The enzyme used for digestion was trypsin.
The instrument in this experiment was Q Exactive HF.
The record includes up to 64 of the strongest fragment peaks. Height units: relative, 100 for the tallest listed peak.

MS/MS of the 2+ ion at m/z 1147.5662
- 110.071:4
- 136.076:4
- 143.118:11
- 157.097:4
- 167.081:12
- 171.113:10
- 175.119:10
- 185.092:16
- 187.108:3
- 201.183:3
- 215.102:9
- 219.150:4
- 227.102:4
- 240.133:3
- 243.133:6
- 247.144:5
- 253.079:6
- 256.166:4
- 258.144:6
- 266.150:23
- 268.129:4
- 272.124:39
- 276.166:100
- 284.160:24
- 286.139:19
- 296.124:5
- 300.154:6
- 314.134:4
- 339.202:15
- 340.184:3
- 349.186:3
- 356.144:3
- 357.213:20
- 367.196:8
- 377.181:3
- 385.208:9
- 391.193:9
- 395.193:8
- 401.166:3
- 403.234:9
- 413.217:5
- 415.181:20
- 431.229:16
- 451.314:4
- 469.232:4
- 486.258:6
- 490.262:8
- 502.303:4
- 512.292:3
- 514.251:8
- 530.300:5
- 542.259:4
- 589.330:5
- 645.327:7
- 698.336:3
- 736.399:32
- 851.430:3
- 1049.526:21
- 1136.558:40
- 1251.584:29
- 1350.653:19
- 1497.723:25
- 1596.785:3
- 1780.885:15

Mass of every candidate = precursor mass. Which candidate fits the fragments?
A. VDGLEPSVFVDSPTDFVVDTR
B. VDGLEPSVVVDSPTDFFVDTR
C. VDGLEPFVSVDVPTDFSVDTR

VDGLEPSVFVDSPTDFVVDTR, labeled A.

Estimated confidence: confident, 99%
Matched peaks:
| m/z | ion |
|---|---|
| 143.118 | int GL-CO |
| 157.097 | int PS-CO |
| 167.081 | int PS-H2O |
| 171.113 | int GL |
| 175.119 | y1 |
| 185.092 | int PS |
| 187.108 | a2 |
| 215.102 | b2 |
| 219.150 | int VF-CO |
| 227.102 | int EP |
| 243.133 | int LE |
| 247.144 | int VF |
| 266.150 | int PSV-H2O |
| 272.124 | b3 |
| 276.166 | y2 |
| 284.160 | int PSV |
| 286.139 | int DGL |
| 296.124 | int EPS-H2O |
| 300.154 | int GLE |
| 314.134 | int EPS |
| 340.184 | int LEP |
| 357.213 | a4 |
| 367.196 | b4-H2O |
| 385.208 | b4 |
| 391.193 | y3 |
| 401.166 | int DSPT |
| 415.181 | int DGLE |
| 431.229 | int PSVF |
| 486.258 | a5 |
| 490.262 | y4 |
| 514.251 | b5 |
| 530.300 | int PSVFV |
| 589.330 | y5 |
| 645.327 | int PSVFVD |
| 698.336 | b7 |
| 736.399 | y6 |
| 851.430 | y7 |
| 1049.526 | y9 |
| 1136.558 | y10 |
| 1251.584 | y11 |
| 1350.653 | y12 |
| 1497.723 | y13 |
| 1596.785 | y14 |
| 1780.885 | y16 |